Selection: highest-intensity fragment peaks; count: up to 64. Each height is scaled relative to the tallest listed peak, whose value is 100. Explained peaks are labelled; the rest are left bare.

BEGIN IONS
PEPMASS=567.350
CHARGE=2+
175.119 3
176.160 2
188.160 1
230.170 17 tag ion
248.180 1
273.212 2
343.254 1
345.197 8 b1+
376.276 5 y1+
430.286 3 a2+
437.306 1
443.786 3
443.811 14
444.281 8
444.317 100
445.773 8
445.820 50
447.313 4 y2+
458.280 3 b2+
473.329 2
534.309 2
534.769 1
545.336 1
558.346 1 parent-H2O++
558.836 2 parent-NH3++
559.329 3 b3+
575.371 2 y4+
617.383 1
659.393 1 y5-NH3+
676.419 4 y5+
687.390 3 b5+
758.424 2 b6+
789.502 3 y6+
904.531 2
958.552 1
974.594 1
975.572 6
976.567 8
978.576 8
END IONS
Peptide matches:
- [+229.1629]-DITGAAK[+229.1629] (about even)
- [+229.1629]-DIGTAAK[+229.1629] (less likely)
The peaks leave doubt about the order of one residue pair.

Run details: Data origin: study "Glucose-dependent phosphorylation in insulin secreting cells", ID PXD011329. The sample under study is from Rattus norvegicus. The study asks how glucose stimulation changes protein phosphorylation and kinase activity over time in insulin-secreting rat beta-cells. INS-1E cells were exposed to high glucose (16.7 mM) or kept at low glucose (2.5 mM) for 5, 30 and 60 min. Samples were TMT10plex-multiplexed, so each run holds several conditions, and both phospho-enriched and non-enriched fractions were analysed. Recorded for this sample: strain: INS-1E; material: cell lysate; medium: Krebs-Ringer bicarbonate HEPES buffer; multiplexed conditions: high glucose 16.7 mM and low glucose 2.5 mM at 5, 30 and 60 min. The proteins underwent trypsin digestion. The data come from LTQ Orbitrap Elite.